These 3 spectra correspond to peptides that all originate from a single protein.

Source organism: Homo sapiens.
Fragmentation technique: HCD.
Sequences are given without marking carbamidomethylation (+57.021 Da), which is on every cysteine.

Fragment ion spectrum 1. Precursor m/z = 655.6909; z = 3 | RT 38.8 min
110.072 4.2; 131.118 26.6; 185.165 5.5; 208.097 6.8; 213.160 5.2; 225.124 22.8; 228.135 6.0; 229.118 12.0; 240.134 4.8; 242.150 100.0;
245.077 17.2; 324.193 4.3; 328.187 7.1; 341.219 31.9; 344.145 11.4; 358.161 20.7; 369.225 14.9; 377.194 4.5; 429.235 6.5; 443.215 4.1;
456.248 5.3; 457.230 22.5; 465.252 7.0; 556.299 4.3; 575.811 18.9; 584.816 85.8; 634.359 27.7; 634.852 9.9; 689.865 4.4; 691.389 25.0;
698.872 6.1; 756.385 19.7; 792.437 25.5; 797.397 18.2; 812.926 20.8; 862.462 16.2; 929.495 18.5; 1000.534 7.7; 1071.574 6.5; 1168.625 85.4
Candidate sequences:
* LQVLDEVPAAHTGPPAPPR (99%)
Fragment assignments:
H immonium 110.07
internal VL-CO 185.17
internal VL 213.16
b2-NH3+ 225.12
internal QV 228.14
internal LD 229.12
internal PAA 240.13
b2+ 242.15
internal DE 245.08
b3-NH3+ 324.19
internal VLD 328.19
b3+ 341.22
internal DEV 344.15
internal LDE 358.16
y3+ 369.23
internal PAAH 377.19
y9-H2O++ 456.25
internal VLDE 457.23
y9++ 465.25
y12-H2O++ 575.81
y12++ 584.82
y14-H2O++ 689.87
y7+ 691.39
y14++ 698.87
y15++ 756.39
y8+ 792.44
y16++ 812.93
y17++ 862.46
y9+ 929.50
y10+ 1000.53
y11+ 1071.57
y12+ 1168.63

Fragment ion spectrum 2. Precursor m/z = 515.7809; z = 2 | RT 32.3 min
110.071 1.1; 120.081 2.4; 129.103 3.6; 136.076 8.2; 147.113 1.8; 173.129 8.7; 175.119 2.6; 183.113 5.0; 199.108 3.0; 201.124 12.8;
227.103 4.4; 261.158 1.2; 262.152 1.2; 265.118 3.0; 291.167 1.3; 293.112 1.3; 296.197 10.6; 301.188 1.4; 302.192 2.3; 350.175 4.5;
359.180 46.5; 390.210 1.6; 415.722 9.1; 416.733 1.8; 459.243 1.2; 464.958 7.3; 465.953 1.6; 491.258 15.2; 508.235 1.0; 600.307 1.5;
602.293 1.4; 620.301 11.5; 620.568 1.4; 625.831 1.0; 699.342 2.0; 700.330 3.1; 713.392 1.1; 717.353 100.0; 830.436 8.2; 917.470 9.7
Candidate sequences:
* LSLPETQSR (99%)
Fragment assignments:
a2+ 173.13
y1+ 175.12
b2-H2O+ 183.11
internal PE-CO 199.11
b2+ 201.12
internal PE 227.10
y2+ 262.15
b3-H2O+ 296.20
y6-H2O++ 350.18
y6++ 359.18
y3+ 390.21
y7++ 415.72
y8++ 459.24
y4+ 491.26
y5-H2O+ 602.29
y5+ 620.30
y6-H2O+ 699.34
y6-NH3+ 700.33
y6+ 717.35
y7+ 830.44
y8+ 917.47

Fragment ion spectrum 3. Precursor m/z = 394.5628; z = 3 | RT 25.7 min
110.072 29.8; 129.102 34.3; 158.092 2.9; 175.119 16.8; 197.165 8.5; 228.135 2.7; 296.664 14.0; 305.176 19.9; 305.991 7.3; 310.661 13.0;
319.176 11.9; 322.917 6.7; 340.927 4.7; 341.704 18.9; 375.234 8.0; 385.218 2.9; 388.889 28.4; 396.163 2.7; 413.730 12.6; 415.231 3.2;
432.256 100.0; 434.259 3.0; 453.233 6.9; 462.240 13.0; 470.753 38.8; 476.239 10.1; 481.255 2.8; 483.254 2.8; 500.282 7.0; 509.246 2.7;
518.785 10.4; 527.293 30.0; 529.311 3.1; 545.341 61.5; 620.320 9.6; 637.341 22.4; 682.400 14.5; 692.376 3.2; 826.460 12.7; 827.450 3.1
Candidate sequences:
* KLNGSHLGSLR (99%)
Fragment assignments:
H immonium 110.07
y1-NH3+ 158.09
y1+ 175.12
internal LN 228.14
b6-NH3++ 310.66
b6++ 319.18
y6++ 341.70
y3+ 375.23
y7++ 385.22
p-NH3+++ 388.89
internal NGSH 396.16
y8++ 413.73
y4-NH3+ 415.23
y4+ 432.26
y9-NH3++ 462.24
y9++ 470.75
b5-NH3+ 483.25
b5+ 500.28
y10-NH3++ 518.79
y10++ 527.29
y5+ 545.34
b6-NH3+ 620.32
b6+ 637.34
y6+ 682.40
y8+ 826.46

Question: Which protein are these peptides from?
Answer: Leucine-rich repeat-containing protein 56 (LRRC56, Q8IYG6).

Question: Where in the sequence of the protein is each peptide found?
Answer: KLNGSHLGSLR (99-109), LQVLDEVPAAHTGPPAPPR (226-244), LSLPETQSR (280-288).

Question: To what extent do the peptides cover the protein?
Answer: Sequence coverage: 39/542 residues, 7%.